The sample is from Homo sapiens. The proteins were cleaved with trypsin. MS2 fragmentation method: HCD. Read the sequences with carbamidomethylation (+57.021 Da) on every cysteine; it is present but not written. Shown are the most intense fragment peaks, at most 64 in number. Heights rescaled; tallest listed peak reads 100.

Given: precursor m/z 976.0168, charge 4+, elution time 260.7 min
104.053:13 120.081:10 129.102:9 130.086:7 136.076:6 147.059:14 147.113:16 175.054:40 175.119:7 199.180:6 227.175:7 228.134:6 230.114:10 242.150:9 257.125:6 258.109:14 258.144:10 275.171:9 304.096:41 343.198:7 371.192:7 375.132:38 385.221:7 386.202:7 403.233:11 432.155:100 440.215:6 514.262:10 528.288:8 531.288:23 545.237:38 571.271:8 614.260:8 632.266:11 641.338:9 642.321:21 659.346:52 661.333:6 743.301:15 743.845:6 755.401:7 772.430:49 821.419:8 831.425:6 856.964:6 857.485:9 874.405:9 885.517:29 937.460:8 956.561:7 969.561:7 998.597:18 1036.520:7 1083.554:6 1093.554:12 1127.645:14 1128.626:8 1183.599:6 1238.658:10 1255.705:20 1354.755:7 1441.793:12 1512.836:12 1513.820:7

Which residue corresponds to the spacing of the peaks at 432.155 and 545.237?
Subtraction gives 113.082, which matches the residue mass of leucine or isoleucine (L/I) (113.084).

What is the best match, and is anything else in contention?
(+43.01)-MEAGLSELSGSVAQTVTQLQTTLASVQELLIQQQQK (prob. 0.99)

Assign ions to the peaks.
147.113 [y1 +K], 275.171 [y2 +Q], 403.233 [y3 +Q], 531.288 [y4 +Q], 659.346 [y5 +Q], 772.430 [y6 +I], 885.517 [y7 +L], 998.597 [y8 +L], 1127.645 [y9 +E], 1255.705 [y10 +Q], 1354.755 [y11 +V], 1441.793 [y12 +S], 1512.836 [y13 +A], 175.054 [b1 +(+43.01)-M], 304.096 [b2 +E], 375.132 [b3 +A], 432.155 [b4 +G], 545.237 [b5 +L], 632.266 [b6 +S], 874.405 [b8 +EL], 129.102 [y1-H2O], 130.086 [y1-NH3], 258.144 [y2-NH3], 385.221 [y3-H2O], 386.202 [y3-NH3], 514.262 [y4-NH3], 642.321 [y5-NH3], 755.401 [y6-NH3], 614.260 [b6-H2O], 743.301 [b7-H2O], 147.059 [a1], 199.180 [internal LL-CO], 227.175 [internal LL], 228.134 [internal VQ], 230.114 [internal QT], 242.150 [internal QL], 257.125 [internal QQ], 258.109 [internal QE], 343.198 [internal TQL], 371.192 [internal QEL], 104.053 [Imm-M]

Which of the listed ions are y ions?
y1, y2, y3, y4, y5, y6, y7, y8, y9, y10, y11, y12 and y13.